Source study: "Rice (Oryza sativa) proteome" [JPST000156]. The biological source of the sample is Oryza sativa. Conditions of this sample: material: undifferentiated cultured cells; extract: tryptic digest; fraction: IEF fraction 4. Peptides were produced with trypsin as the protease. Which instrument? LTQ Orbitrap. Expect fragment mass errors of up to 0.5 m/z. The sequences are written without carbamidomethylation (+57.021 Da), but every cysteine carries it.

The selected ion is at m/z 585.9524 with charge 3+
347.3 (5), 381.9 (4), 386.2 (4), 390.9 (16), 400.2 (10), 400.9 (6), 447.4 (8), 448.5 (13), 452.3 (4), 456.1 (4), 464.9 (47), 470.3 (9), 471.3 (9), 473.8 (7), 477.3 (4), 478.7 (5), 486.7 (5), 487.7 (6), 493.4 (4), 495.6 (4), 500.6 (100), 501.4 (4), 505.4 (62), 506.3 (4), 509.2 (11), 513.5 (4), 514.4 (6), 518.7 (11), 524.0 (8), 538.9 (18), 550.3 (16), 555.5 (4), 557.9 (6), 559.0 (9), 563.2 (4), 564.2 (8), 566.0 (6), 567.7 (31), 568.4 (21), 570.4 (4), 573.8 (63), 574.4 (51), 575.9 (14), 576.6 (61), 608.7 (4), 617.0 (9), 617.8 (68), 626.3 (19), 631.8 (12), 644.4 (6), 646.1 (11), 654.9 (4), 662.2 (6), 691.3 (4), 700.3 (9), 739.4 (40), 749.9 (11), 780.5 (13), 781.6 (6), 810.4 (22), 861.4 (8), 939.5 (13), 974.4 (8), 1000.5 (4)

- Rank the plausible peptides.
  QEVHSVHEAYAGTTAR
Reliability: 0.99

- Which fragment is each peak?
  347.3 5 y3
381.9 4 unassigned
386.2 4 unassigned
390.9 16 unassigned
400.2 10 unassigned
400.9 6 unassigned
447.4 8 unassigned
448.5 13 unassigned
452.3 4 unassigned
456.1 4 unassigned
464.9 47 unassigned
470.3 9 y9++
471.3 9 unassigned
473.8 7 b8++
477.3 4 b4-NH3
478.7 5 unassigned
486.7 5 unassigned
487.7 6 unassigned
493.4 4 unassigned
495.6 4 unassigned
500.6 100 y14+++ or b9-H2O++
501.4 4 unassigned
505.4 62 y5
506.3 4 y5 iso1
509.2 11 b9++
513.5 4 unassigned
514.4 6 unassigned
518.7 11 unassigned
524.0 8 unassigned
538.9 18 y10++
550.3 16 unassigned
555.5 4 unassigned
557.9 6 unassigned
559.0 9 unassigned
563.2 4 unassigned
564.2 8 b5-NH3
566.0 6 unassigned
567.7 31 unassigned
568.4 21 unassigned
570.4 4 unassigned
573.8 63 unassigned
574.4 51 unassigned
575.9 14 unassigned
576.6 61 y6
608.7 4 unassigned
617.0 9 unassigned
617.8 68 unassigned
626.3 19 b11++
631.8 12 y12++
644.4 6 unassigned
646.1 11 b12-H2O++
654.9 4 b12++
662.2 6 unassigned
691.3 4 unassigned
700.3 9 y13++
739.4 40 y7
749.9 11 y14++
780.5 13 unassigned
781.6 6 unassigned
810.4 22 y8
861.4 8 unassigned
939.5 13 y9
974.4 8 unassigned
1000.5 4 unassigned